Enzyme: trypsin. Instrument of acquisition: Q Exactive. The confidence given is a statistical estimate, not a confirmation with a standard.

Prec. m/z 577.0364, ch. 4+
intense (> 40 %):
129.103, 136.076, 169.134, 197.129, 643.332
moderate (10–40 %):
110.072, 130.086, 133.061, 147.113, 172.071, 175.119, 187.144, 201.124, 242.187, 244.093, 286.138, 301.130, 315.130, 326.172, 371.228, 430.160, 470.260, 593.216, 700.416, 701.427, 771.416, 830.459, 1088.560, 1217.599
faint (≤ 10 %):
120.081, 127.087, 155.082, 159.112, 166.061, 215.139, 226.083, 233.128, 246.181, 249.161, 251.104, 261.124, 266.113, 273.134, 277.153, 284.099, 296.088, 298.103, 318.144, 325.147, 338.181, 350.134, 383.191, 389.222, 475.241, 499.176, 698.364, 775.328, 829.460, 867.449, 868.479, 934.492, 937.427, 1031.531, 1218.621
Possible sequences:
1) DQADYISVPVEGPYKPAHYR (99%)
PTMs: none; Precursor error: -0.4 ppm; Bonds covered: 13 of 19; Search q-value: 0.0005; Order not shown by the fragments: D1-Q2, I6-V10, P16-A17
Fragment ions:
- imm(H), 110.072
- imm(Y), 136.076
- y1, 175.119
- b2-H2O, 226.083
- b2, 244.093
- int(VEG), 286.138
- b3-NH3, 298.103
- b3, 315.130
- int(GPY), 318.144
- int(PVE), 326.172
- y2, 338.181
- int(ADY), 350.134
- int(PVEG), 383.191
- b4, 430.160
- y3, 475.241
- b5, 593.216
- y5, 643.332
- y12-H2O++, 698.364
- y6, 771.416
- b7-H2O, 775.328
- y7, 934.492
- y8, 1031.531
- y9, 1088.560
- y10, 1217.599